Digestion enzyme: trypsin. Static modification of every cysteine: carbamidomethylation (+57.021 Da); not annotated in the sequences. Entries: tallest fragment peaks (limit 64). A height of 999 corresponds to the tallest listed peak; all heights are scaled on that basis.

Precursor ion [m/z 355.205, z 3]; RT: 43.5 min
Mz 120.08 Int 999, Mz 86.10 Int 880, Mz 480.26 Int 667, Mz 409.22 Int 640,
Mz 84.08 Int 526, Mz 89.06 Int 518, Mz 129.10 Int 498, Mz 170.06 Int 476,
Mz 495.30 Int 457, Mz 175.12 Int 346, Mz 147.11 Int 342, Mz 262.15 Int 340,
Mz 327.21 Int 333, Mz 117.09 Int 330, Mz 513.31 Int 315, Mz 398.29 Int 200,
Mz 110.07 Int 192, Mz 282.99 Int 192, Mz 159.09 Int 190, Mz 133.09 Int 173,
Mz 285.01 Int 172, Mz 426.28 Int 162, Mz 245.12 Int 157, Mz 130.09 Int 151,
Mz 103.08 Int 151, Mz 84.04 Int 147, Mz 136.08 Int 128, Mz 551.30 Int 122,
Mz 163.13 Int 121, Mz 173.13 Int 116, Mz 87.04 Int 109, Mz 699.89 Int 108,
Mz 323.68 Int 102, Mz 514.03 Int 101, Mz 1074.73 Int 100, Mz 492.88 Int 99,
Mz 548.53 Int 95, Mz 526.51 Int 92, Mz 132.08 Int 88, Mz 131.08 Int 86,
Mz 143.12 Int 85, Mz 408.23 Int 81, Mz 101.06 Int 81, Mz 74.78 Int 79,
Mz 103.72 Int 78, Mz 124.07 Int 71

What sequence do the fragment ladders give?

The precursor is at m/z 355.205, its charge is 3+, and its neutral mass is 1062.593 Da.

The y ions, taken from the C-terminus, build up from water plus a proton (19.018):
y1 175.12: +156.10 = R
y2 262.15: +87.03 = S
y3 409.22: +147.07 = F
y4 480.26: +71.04 = A
y5 551.30: +71.04 = A
The last y ion falls 512.30 short of MH+, which corresponds to a gap, not read here

b ions read from the N-terminal end; the starting point is a proton (1.007):
b? 327.21: +326.20 = a gap, not read here
b? 426.28: +99.07 = V
b? 513.31: +87.03 = S

Partial sequence: <326.20>VSAAFSR.

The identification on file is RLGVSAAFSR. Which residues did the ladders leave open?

- RLG: calculated 326.207, observed 326.20
Total: 1062.593 Da calculated, 1062.593 Da from the precursor.

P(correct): 99%
Assignments:
* 86.10 = imm L/I
* 120.08 = imm F
* 175.12 = y1
* 245.12 = y2-NH3
* 262.15 = y2
* 327.21 = b3
* 398.29 = a4
* 409.22 = y3
* 426.28 = b4
* 480.26 = y4
* 495.30 = b5-H2O
* 513.31 = b5
* 551.30 = y5